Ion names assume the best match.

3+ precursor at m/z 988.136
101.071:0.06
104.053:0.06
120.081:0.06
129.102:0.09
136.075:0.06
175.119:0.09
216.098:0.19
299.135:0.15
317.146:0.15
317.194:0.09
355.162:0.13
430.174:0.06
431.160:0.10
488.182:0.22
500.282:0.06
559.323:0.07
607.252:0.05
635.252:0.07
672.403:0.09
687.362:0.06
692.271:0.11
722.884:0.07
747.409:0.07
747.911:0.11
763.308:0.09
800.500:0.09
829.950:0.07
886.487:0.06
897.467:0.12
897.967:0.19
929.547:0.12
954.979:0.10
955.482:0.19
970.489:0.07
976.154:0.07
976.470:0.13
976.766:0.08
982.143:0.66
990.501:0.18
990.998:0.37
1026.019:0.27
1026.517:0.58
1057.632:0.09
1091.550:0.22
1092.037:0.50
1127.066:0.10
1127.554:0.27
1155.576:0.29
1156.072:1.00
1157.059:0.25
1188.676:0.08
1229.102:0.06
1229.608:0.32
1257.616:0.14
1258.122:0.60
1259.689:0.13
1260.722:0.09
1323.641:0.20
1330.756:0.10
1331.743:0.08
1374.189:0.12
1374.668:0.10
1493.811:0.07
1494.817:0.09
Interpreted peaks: y1 +R 175.12; y3 +AA 317.19; y5 +LE 559.32; y6 +I 672.40; y7 +K 800.50; y8 +E 929.55; y9 +K 1057.63; y10 +M 1188.68; y12 +AA 1330.76; y13 +Y 1493.81; y13++ 747.41; y16++ +NAD 897.47; y17++ +D 954.98; y18++ +A 990.50; y19++ +A 1026.02; y20++ +M 1091.55; y21++ +A 1127.07; y22++ +G 1155.58; y23++ +F 1229.10; y24++ +G 1257.62; b2 +QS 216.10; b3 +T 317.15; b3-H2O 299.14; b4-H2O 430.17; b4-NH3 431.16; b5-NH3 488.18; b6-NH3 635.25; b7-NH3 692.27; b8-NH3 763.31; a1 101.07; prec-NH3+++ 982.14; imm(M) 104.05; imm(F) 120.08; imm(Y) 136.08; y13++ M+1 747.91; y16++ M+1 897.97; y17++ M+1 955.48; y18++ M+1 991.00; y19++ M+1 1026.52; y22++ M+1 1156.07; y23++ M+1 1229.61; y24++ M+1 1258.12; y13 M+1 1494.82
ID: QSTMGFGAMAADNADYAAMKEKILEAAR selected as M+1 - 0.90
Molecular formula: C125H201N35O42S3
Theoretical neutral mass: 2960.3830 Da
From protein: ATPase AAA-2 domain protein (Amuc_0059, B2ULB6)
Position in protein: 697-724
Organism: Akkermansia muciniphila
Observed mass: 2961.386 Da (M+1 peak)
Residues whose order the peaks leave open: Q1-S2, N13-D15, L24-E25

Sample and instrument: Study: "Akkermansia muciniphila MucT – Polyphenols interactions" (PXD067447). The origin of the sample is Akkermansia muciniphila ATCC BAA-835. Recorded for this sample: strain: MucT (ATCC BAA-835); material: cells; medium: basal medium; treatment: vehicle control; time: 21 h. Digested with trypsin. Tandem mass spectra were obtained on Orbitrap Exploris 480 by means of HCD fragmentation.